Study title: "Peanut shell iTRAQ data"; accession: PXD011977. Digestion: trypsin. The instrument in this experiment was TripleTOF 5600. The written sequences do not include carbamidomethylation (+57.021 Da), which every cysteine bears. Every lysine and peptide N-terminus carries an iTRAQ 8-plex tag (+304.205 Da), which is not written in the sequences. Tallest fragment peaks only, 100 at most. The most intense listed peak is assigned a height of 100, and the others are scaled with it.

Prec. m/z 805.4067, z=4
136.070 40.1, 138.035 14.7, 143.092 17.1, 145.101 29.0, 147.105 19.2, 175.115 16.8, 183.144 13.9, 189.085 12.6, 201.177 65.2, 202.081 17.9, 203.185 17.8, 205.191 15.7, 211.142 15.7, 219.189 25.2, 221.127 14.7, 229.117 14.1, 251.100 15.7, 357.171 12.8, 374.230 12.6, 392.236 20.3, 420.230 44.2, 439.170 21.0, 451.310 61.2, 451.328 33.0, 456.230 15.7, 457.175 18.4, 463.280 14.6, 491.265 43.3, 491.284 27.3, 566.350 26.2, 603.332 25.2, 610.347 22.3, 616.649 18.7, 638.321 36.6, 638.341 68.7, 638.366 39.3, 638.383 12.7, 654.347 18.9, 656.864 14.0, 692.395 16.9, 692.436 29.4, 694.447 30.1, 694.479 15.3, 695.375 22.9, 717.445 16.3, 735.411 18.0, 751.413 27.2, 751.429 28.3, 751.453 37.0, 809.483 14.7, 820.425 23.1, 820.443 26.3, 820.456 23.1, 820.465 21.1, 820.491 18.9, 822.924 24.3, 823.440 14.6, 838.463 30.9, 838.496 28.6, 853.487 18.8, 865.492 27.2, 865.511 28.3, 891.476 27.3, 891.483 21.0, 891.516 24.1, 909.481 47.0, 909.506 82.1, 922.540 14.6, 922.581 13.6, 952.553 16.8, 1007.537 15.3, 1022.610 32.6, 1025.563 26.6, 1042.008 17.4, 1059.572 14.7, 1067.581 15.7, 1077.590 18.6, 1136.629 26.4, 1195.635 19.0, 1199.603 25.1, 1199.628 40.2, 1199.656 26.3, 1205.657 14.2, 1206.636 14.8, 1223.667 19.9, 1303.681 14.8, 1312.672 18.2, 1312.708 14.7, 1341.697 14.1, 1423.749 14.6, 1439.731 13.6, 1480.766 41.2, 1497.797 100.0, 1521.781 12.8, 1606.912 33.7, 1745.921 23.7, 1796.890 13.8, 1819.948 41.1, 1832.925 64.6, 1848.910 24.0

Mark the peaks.
m/z 463.280: a2
m/z 491.284: b2
m/z 610.347: a3
m/z 638.341: b3
m/z 656.864: y9 2+
m/z 694.447: y3
m/z 751.429: b4
m/z 809.483: y4
m/z 820.456: b5-H2O
m/z 822.924: y12 2+
m/z 838.463: b5
m/z 891.483: b6-H2O
m/z 909.506: b6
m/z 1007.537: y6-H2O
m/z 1025.563: y6
m/z 1042.008: y16 2+
m/z 1136.629: b8
m/z 1199.628: y8
m/z 1205.657: b9-H2O
m/z 1206.636: b9-NH3
m/z 1223.667: b9
m/z 1312.708: y9
m/z 1423.749: y10-NH3
m/z 1480.766: y11-NH3
m/z 1497.797: y11
m/z 1745.921: y13
m/z 1832.925: y14

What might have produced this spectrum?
{"DAFLSALNSYSTFGQLSSTDDSKR": "99%"}

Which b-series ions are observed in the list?
b2, b3, b4, b5, b6, b8 and b9.

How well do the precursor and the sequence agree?
A theoretical m/z of 805.4161 puts the error at -11.7 ppm.

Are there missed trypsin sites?
Yes: after K23 (1 in all).